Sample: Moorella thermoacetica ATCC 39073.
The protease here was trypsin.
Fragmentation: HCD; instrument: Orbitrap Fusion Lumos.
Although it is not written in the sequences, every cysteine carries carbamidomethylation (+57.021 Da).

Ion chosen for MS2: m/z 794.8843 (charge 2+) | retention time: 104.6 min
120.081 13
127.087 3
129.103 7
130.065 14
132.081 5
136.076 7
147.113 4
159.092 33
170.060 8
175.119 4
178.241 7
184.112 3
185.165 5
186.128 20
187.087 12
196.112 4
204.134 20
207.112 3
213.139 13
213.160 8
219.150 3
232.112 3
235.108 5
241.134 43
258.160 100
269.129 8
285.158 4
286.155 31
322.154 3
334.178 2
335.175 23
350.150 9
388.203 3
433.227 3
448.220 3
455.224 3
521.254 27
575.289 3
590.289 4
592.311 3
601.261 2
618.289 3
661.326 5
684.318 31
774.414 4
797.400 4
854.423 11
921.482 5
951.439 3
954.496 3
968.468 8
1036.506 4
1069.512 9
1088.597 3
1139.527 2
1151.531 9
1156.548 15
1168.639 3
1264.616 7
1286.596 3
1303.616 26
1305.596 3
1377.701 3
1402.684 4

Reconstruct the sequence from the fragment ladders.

The precursor ion at m/z 794.8843 carries charge 2+, so its neutral mass is 1587.754 Da.

y series (read from the C-terminus; start 19.018, water plus a proton):
y1 147.113: +128.095 = K
y2 204.134: +57.021 = G
y3 335.175: +131.041 = M
y4 521.254: +186.079 = W
y5 684.318: +163.064 = Y
y6 797.400: +113.082 = L/I
y7 854.423: +57.023 = G
y8 968.468: +114.045 = N
y9 1069.512: +101.044 = T
y10 1156.548: +87.036 = S
y11 1303.616: +147.068 = F
y12 1402.684: +99.068 = V
From the final y ion to the whole peptide (MH+): 186.08 = W

Reading from the N-terminal end, the b series starts at a proton (1.007):
b2 286.155: +285.148 = possibly E + R, or V + W (order not shown)
b3 433.227: +147.072 = F

The assignment is WVFSTNGIYWMGK, and calculation gives its mass as 1587.754 Da. The ladders do not distinguish L from I.

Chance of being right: 99%
Annotated peaks: 258.160 = a2 | 159.092 = imm W | 286.155 = b2 | 684.318 = y5 | 521.254 = y4 | 1303.616 = y11 | 335.175 = y3 | 204.134 = y2 | 1156.548 = y10 | 120.081 = imm F | 854.423 = y7 | 1069.512 = y9 | 350.150 = internal YW | 968.468 = y8 | 136.076 = imm Y | 129.103 = y1-H2O | 235.108 = internal FS | 285.158 = internal NGI | 147.113 = y1 | 797.400 = y6 | 1402.684 = y12 | 433.227 = b3 | 951.439 = y8-NH3 | 1286.596 = y11-NH3 | 322.154 = internal YW-CO | 207.112 = internal FS-CO | 448.220 = internal NGIY | 334.178 = internal VFS | 1139.527 = y10-NH3
Probable co-eluting peptide: VLIIDDFLASGEAAR (2+), giving 175.119 = y1 | 213.160 = b2 | 590.289 = y6 | 661.326 = y7 | 774.414 = y8 | 921.482 = y9 | 1036.506 = y10 | 1151.531 = y11 | 1264.616 = y12 | 1377.701 = y13